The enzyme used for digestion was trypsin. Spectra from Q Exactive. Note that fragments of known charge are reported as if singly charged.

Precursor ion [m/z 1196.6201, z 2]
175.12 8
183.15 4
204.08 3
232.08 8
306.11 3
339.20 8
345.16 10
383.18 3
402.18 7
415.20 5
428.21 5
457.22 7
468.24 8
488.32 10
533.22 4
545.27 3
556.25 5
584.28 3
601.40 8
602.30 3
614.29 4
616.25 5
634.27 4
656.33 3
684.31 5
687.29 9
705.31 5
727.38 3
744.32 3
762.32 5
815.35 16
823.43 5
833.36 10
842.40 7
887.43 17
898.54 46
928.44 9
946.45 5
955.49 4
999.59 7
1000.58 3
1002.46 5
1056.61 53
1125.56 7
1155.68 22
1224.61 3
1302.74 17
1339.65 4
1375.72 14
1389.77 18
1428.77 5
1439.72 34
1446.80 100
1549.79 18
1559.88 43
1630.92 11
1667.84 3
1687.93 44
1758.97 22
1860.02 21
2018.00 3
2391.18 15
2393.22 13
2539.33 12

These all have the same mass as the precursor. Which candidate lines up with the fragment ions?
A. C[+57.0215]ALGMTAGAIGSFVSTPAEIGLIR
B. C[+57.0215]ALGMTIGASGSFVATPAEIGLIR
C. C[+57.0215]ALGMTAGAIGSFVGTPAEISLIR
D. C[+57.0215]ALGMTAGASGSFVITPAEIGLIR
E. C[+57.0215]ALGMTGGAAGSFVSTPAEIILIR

(C)
b and y ions that find a matching peak: 20 for A, 8 for B, 24 for C, 14 for D and 8 for E.

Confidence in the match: very strong
Interpreted peaks: 175.12 -> y_1, 204.08 -> a_2, 232.08 -> b_2, 345.16 -> b_3, 402.18 -> b_4, 488.32 -> y_4, 533.22 -> b_5, 601.40 -> y_5, 634.27 -> b_6, 687.29 -> b_7-H2O, 705.31 -> b_7, 744.32 -> b_8-H2O, 762.32 -> b_8, 815.35 -> b_9-H2O, 833.36 -> b_9, 898.54 -> y_8, 928.44 -> b_10-H2O, 946.45 -> b_10, 999.59 -> y_9, 1056.61 -> y_10, 1155.68 -> y_11, 1302.74 -> y_12, 1389.77 -> y_13, 1428.77 -> y_14-H2O, 1446.80 -> y_14, 1559.88 -> y_15, 1630.92 -> y_16, 1687.93 -> y_17, 1758.97 -> y_18, 1860.02 -> y_19